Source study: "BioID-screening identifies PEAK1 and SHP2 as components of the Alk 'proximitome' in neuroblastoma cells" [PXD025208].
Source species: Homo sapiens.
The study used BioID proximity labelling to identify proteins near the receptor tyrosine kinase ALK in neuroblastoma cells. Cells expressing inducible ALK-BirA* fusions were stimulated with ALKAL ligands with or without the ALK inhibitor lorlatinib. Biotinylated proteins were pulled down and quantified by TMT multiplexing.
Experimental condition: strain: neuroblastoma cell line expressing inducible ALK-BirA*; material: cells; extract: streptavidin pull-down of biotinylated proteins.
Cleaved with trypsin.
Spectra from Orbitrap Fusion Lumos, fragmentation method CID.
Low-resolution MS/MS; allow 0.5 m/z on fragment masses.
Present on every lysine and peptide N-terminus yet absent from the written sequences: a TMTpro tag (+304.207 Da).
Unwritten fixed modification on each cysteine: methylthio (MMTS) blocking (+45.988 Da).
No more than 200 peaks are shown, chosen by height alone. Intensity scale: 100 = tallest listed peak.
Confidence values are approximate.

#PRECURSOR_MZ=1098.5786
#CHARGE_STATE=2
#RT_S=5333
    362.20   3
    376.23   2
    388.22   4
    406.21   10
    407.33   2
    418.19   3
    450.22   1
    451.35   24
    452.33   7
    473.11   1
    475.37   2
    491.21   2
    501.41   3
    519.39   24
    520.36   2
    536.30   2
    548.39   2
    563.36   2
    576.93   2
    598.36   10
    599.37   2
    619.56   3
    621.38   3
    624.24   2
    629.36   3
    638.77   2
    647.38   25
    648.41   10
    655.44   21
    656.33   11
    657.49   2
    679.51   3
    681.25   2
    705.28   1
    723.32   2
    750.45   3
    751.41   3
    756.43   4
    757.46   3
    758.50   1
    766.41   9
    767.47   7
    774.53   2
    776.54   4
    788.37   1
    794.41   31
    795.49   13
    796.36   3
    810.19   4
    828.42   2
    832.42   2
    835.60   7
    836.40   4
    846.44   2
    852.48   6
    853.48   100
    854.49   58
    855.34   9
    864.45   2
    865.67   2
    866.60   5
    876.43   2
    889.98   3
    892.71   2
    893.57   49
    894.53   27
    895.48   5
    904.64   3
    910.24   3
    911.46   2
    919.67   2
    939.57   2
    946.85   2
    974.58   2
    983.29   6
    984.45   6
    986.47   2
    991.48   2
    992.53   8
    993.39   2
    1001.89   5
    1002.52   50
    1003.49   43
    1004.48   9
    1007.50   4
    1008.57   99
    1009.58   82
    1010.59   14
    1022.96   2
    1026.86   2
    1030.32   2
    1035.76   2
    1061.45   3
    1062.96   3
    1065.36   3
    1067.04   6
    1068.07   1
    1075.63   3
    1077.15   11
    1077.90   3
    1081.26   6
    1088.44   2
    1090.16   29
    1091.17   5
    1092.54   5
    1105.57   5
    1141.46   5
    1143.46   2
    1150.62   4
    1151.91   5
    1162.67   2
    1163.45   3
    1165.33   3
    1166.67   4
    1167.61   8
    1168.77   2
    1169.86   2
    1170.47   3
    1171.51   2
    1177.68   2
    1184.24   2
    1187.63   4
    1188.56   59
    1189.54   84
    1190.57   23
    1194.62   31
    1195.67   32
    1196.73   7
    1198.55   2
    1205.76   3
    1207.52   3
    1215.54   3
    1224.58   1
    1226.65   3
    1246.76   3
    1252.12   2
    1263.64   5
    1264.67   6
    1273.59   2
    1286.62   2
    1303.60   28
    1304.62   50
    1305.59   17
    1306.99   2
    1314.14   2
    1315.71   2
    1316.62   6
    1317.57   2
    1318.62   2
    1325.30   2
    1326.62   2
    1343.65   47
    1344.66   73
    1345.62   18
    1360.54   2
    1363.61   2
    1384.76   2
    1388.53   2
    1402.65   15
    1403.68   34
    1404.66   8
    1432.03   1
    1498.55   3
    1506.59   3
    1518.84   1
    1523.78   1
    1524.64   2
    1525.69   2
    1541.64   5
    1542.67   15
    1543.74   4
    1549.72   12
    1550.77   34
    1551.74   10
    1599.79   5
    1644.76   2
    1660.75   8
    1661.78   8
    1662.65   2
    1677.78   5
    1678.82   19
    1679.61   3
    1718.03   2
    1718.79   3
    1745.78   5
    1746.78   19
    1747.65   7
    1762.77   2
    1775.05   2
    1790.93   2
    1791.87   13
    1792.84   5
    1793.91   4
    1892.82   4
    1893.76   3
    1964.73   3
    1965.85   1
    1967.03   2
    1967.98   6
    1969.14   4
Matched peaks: b(1) at 406.21; b(1) 13C at 407.33; y(1) at 451.35; y(1) 13C at 452.33; b(2)-H2O at 501.41; b(2) at 519.39; b(2) 13C at 520.36; y(2) at 598.36; y(2) 13C at 599.37; b(3)-H2O at 629.36; b(3) at 647.38; b(3) 13C at 648.41; y(3) at 655.44; y(3) 13C at 656.33; y(4) at 756.43; a(4) or y(10)-H2O++ at 766.41; b(4)-H2O at 776.54; b(4) at 794.41; b(4) 13C at 795.49; y(5)-H2O at 835.60; y(5) at 853.48; y(5) 13C at 854.49; b(5)-NH3 at 876.43; b(5) at 893.57; b(5) 13C at 894.53; y(6)-H2O at 984.45; y(6) at 1002.52; b(6) at 1008.57; a(7) at 1166.67; y(7) at 1188.56; b(7) at 1194.62; y(8)-NH3 at 1286.62; y(8) at 1303.60; b(8)-NH3 at 1326.62; b(8) at 1343.65; y(9) at 1402.65; b(10)-NH3 at 1524.64; b(10)-NH3 13C at 1525.69; y(10) at 1549.72; y(11)-NH3 at 1660.75; y(11)-NH3 13C at 1661.78; y(11) at 1677.78; b(12) at 1745.78
Peptide: TIQFVDWCPTGFK
How sure: 99%
Mods: only the fixed ones
Monoisotopic mass: 2195.1404 Da
Matched intensity: 45%
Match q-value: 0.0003
Residues whose order the peaks leave open: none